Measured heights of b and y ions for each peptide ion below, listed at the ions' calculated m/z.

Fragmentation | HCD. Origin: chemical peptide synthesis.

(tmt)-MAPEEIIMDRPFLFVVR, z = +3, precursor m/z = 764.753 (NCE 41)
175.119 100 y1
274.187 9 y2
361.211 60 b1
373.256 7 y3
432.248 66 b2
439.268 3 y7^2
517.319 49 y8^2
520.324 9 y4
529.301 2 b3
574.832 2 y9^2
633.408 11 y5
640.353 4 y10^2
658.343 32 b4
696.895 3 y11^2
708.365 8 b10^2
753.437 14 y12^2
780.477 9 y6
787.386 87 b5
817.958 8 y13^2
830.425 13 b12^2
877.529 64 y7
882.479 3 y14^2
886.967 19 b13^2
900.470 36 b6
931.006 19 y15^2
960.502 21 b14^2
966.524 15 y16^2
1010.036 7 b15^2
1013.554 11 b7
1033.630 7 y8
1059.570 4 b16^2
1144.594 2 b8
1259.621 8 b9

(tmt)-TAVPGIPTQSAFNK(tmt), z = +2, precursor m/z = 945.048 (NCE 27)
331.218 7 b1
376.276 5 y1
402.255 27 b2
490.319 5 y2
501.323 100 b3
561.311 5 y8^2
598.376 1 b4
637.387 5 y3
655.398 6 b5
694.890 14 y11^2
708.424 3 y4
744.425 2 y12^2
768.482 26 b6
795.456 4 y5
923.515 3 y6
1121.615 24 y8
1234.699 1 y9
1388.774 27 y11
1487.842 1 y12

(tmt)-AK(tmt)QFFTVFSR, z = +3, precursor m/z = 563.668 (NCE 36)
175.119 57 y1
262.151 7 y2
301.207 15 b1
329.736 15 b2^2
393.766 35 b3^2
409.219 9 y3
467.300 46 b4^2
508.288 10 y4
540.834 37 b5^2
591.358 100 b6^2
609.336 20 y5
640.892 66 b7^2
694.898 20 y9^2
714.426 21 b8^2
756.404 25 y6
757.942 34 b9^2
786.524 3 b3
903.472 21 y7
933.592 3 b4
1031.531 13 y8

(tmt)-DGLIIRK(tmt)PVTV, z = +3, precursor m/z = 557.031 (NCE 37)
118.086 6 y1
219.134 31 y2
345.197 39 b1
402.219 14 b2
415.255 20 y4
449.290 32 b6^2
464.811 4 y6^2
515.303 84 b3
521.353 9 y7^2
577.895 8 y8^2
627.919 6 b7^2
628.387 75 b4
634.437 9 y9^2
662.948 100 y10^2
676.445 4 b8^2
725.979 4 b9^2
741.471 18 b5
772.513 26 y5
897.572 8 b6

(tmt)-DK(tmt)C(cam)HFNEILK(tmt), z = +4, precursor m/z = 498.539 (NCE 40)
245.184 1 y2^2
333.853 17 b4^3
345.197 9 b1
351.731 12 b2^2
376.276 71 y1
382.876 6 b5^3
420.890 31 b6^3
431.746 54 b3^2
463.904 11 b7^3
489.360 94 y2
500.276 100 b4^2
573.810 11 b5^2
602.444 17 y3
630.832 22 b6^2
695.353 13 b7^2
702.455 1 b2
731.486 7 y4
862.486 2 b3

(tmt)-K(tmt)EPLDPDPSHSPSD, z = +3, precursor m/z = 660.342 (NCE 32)
221.077 5 y2
318.130 39 y3
358.739 10 b2^2
405.162 11 y4
407.265 1 b3^2
463.807 4 b4^2
521.321 100 b5^2
542.221 3 y5
569.847 2 b6^2
587.428 2 b1
627.361 77 b7^2
675.887 3 b8^2
716.471 3 b2
719.403 20 b9^2
726.305 9 y7
787.933 7 b10^2
831.449 7 b11^2
938.385 4 y9
1041.635 9 b5
1253.714 3 b7

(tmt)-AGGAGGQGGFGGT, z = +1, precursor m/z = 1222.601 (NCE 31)
177.087 1 y2
234.108 1 y3
301.207 84 b1
358.229 46 b2
381.177 5 y4
415.250 60 b3
438.198 2 y5
486.287 100 b4
495.220 8 y6
543.309 60 b5
600.330 57 b6
623.278 4 y7
680.300 3 y8
728.389 99 b7
737.321 5 y9
785.410 44 b8
808.358 3 y10
842.432 51 b9
865.380 3 y11
922.401 12 y12
989.500 50 b10
1046.522 32 b11
1103.543 31 b12

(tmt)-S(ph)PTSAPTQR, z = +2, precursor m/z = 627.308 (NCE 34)
175.119 23 y1
303.178 2 y2
397.169 73 b1
501.278 16 y4
572.315 12 y5
595.269 2 b3
659.347 9 y6
753.338 4 b5
760.395 3 y7
857.448 100 y8

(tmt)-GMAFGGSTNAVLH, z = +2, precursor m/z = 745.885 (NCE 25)
156.077 100 y1
269.161 69 y2
287.192 1 b1
368.229 8 y3
418.232 3 b2
439.266 4 y4
489.269 6 b3
636.338 7 b4
654.357 1 y6
693.359 3 b5
750.381 5 b6
837.413 7 b7
855.432 2 y9
938.460 4 b8
1002.500 1 y10
1052.503 7 b9
1123.540 24 b10
1222.609 49 b11
1335.693 46 b12

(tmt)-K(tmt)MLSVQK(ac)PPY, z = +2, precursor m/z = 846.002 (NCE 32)
279.134 30 y2
376.187 100 y3
509.330 3 b5^2
546.292 3 y4
573.359 11 b6^2
587.428 3 b1
658.412 44 b7^2
706.939 2 b8^2
718.469 2 b2
831.553 4 b3
918.585 4 b4
1017.653 4 b5
1145.712 11 b6
1315.817 17 b7

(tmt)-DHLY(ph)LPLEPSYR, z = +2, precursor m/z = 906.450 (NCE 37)
175.119 26 y1
338.182 5 y2
345.197 58 b1
482.256 38 b2
522.267 100 y4
581.299 4 b7^2
595.340 26 b3
651.310 17 y5
764.394 4 y6
838.370 30 b4
861.446 38 y7
951.454 23 b5
974.531 12 y8
1048.507 4 b6
1161.591 9 b7
1217.560 10 y9
1290.633 7 b8
1330.644 7 y10
1387.686 8 b9
1467.703 13 y11

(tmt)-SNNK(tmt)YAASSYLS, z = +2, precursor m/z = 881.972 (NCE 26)
317.202 1 b1
568.827 6 b6^2
604.345 11 b7^2
647.861 12 b8^2
691.377 24 b9^2
772.909 63 b10^2
829.451 100 b11^2
902.546 2 b4
1065.609 2 b5
1136.646 2 b6
1207.684 3 b7
1294.716 1 b8
1381.748 1 b9
1446.743 1 y11

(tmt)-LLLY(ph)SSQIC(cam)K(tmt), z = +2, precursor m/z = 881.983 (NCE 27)
343.254 100 b1
376.276 55 y1
456.338 85 b2
536.306 59 y2
569.422 37 b3
649.390 21 y3
777.449 8 y4
812.452 25 b4
864.481 21 y5
899.484 9 b5
951.513 28 y6
986.516 6 b6
1114.575 16 b7
1194.543 28 y7
1227.659 22 b8
1307.627 30 y8
1387.689 12 b9
1420.711 31 y9

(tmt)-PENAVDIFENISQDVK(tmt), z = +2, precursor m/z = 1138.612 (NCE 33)
376.276 64 y1
456.266 29 b2
475.344 100 y2
570.308 19 b3
590.371 19 y3
641.346 29 b4
718.430 11 y4
740.414 29 b5
805.462 31 y5
855.441 74 b6
918.546 7 y6
968.525 27 b7
1032.589 14 y7
1115.593 13 b8
1161.631 8 y8
1244.636 10 b9
1308.700 13 y9
1358.679 7 b10
1421.784 14 y10
1471.763 7 b11
1536.811 9 y11
1635.879 3 y12
1686.854 1 b13
1706.916 1 y13
1801.881 7 b14
1820.959 2 y14
1900.949 2 b15